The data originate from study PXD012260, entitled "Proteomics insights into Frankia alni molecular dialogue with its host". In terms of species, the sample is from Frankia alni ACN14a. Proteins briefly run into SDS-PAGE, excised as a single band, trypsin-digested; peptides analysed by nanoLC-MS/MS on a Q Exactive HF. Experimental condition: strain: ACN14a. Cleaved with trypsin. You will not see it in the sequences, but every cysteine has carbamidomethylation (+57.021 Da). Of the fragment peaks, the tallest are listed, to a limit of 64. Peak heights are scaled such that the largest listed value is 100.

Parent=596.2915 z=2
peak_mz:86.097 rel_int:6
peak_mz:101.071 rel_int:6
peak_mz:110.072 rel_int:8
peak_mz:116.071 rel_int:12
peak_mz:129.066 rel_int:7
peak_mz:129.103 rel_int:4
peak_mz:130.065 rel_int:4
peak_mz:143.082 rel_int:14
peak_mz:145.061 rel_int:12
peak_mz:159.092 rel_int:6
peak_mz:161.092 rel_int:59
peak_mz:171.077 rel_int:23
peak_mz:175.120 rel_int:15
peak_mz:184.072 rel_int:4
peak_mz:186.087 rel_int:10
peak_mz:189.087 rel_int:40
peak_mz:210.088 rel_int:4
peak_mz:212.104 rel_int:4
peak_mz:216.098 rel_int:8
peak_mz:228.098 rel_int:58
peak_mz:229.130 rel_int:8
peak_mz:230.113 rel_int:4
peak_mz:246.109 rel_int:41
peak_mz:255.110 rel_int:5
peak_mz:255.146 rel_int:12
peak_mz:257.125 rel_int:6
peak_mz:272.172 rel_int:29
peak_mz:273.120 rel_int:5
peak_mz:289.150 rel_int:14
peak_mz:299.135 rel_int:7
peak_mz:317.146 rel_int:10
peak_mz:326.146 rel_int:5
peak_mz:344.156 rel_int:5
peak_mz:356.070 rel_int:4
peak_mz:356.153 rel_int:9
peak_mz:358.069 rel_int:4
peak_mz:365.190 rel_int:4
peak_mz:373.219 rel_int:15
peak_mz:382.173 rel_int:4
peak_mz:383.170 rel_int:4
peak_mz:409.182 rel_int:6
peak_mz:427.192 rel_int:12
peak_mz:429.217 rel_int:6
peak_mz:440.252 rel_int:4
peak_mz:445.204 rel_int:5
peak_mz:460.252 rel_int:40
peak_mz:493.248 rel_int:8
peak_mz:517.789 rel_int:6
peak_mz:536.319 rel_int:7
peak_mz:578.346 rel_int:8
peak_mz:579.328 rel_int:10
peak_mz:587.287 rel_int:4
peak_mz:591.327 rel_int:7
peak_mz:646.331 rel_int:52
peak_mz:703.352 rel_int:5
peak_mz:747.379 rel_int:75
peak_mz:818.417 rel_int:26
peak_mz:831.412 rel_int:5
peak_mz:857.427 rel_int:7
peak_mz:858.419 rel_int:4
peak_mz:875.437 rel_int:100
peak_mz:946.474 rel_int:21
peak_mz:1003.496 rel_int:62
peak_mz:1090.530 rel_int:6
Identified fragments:
m/z 175.120: y(1) +R
m/z 272.172: y(2) +P
m/z 373.219: y(3) +T
m/z 460.252: y(4) +S
m/z 646.331: y(5) +W
m/z 747.379: y(6) +T
m/z 818.417: y(7) +A
m/z 875.437: y(8) +G
m/z 946.474: y(9) +A
m/z 1003.496: y(10) +G
m/z 1090.530: y(11) +S
m/z 189.087: b(2) +TS
m/z 246.109: b(3) +G
m/z 317.146: b(4) +A
m/z 445.204: b(6) +GA
m/z 255.146: y(2)-17
m/z 365.190: y(6)-18^2
m/z 857.427: y(8)-18
m/z 429.217: y(8)-18^2
m/z 493.248: y(10)-18^2
m/z 171.077: b(2)-18
m/z 228.098: b(3)-18
m/z 299.135: b(4)-18
m/z 356.153: b(5)-18
m/z 427.192: b(6)-18
m/z 161.092: a(2)
m/z 289.150: a(4)
m/z 587.287: prec-18^2
m/z 101.071: internal GA-28
m/z 129.066: internal GA
m/z 145.061: internal SG
m/z 186.087: internal GAG
m/z 212.104: internal GAT-18
m/z 216.098: internal SGA
m/z 230.113: internal GAT
m/z 257.125: internal GAGA
m/z 273.120: internal SGAG
m/z 159.092: Imm-W
Best candidate: TSGAGATWSTPR
Chance of being right: 0.99
Molecular formula: C50H78N16O18
Calculated mass: 1190.5680 Da
Error: +0.4 ppm
Share of listed intensity explained: 84%
Protein's organism: Frankia alni